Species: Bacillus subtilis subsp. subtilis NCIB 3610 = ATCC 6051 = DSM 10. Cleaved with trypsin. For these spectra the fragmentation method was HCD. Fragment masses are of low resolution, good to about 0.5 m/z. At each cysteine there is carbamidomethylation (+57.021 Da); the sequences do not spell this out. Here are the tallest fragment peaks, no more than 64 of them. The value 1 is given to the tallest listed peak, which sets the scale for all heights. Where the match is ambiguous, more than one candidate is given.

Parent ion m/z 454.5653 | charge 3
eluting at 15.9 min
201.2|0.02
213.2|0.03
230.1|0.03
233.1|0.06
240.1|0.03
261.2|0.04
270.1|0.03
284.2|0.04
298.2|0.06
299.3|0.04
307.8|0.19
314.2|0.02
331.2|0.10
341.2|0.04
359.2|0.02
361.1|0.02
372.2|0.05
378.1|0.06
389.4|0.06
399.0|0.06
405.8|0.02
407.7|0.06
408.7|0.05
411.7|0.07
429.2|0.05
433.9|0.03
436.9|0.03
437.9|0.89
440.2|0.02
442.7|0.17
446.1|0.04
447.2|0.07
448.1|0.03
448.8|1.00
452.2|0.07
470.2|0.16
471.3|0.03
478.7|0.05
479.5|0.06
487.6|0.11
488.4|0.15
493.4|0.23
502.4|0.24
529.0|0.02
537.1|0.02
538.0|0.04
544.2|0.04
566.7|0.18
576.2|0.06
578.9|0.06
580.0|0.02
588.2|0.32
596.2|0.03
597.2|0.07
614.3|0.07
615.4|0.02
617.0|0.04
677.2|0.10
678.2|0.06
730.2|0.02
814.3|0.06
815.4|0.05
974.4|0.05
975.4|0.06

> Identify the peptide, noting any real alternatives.
ETKEPYPADRR - 99%

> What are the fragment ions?
mz,ion
307.8,y_5++
331.2,y_2+
341.2,b_3-H2O+
359.2,b_3+
389.4,y_6++
437.9,y_7++
446.1,y_3+
448.8,precursor-H2O+++
470.2,b_4-H2O+
488.4,b_4+
493.4,y_8-H2O++
502.4,y_8++
566.7,y_9++
614.3,y_5+
615.4,y_5+ 13C

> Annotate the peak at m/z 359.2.
The ion observed at m/z 359.2 is b_3+. It represents the first 3 residues (ETK), charge 1+.